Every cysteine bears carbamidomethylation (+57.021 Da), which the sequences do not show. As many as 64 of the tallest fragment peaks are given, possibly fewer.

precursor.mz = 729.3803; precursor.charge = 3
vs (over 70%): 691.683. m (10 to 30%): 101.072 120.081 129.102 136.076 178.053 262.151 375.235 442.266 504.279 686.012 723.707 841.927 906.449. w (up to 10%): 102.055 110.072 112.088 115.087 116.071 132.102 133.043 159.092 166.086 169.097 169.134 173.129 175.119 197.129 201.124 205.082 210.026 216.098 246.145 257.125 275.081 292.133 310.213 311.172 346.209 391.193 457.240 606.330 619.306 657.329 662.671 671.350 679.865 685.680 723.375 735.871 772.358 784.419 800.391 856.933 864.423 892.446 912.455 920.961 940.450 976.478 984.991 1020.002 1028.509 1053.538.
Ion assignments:
- 132.102: y1 +L
- 375.235: y3 +SR
- 504.279: y4 +E
- 619.306: y5 +D
- 679.865: y11(2+)
- 662.671: y16(3+)
- 691.683: y17(3+) +S
- 201.124: b2 +LS
- 457.240: b4 +QQ
- 606.330: b10(2+)
- 784.419: b13(2+) +NLE
- 841.927: b14(2+) +D
- 906.449: b15(2+) +E
- 671.350: y11-NH3(2+)
- 735.871: y12-NH3(2+)
- 800.391: y13-NH3(2+)
- 856.933: y14-NH3(2+)
- 920.961: y15-NH3(2+)
- 984.991: y16-NH3(2+)
- 1028.509: y17-NH3(2+)
- 311.172: b3-H2O
- 173.129: a2
- 723.375: prec-H2O(3+)
- 723.707: prec-NH3(3+)
- 101.072: imm(Q)
- 102.055: imm(E)
- 112.088: imm(R-NH3)
Suggested sequence: LSQQLEEARRNLEDESRL
ID confidence: 90%
Modifications: none
Chemical formula: C89H152N30O34
Monoisotopic mass: 2185.1087 Da
Intensity explained: 55%
Observed mass: 2185.119 Da
Specificity: one end was not made by the enzyme
Stretches of unproven order: L5-E7, A8-R10, N11-E13, S16-R17

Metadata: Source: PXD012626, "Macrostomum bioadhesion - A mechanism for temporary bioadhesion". Biological source: Macrostomum lignano. The sample: strain: DV1; material: tail tissue; extract: deglycosylated. Protein cleavage by Lys-N. How were the spectra acquired? On Q Exactive, using HCD.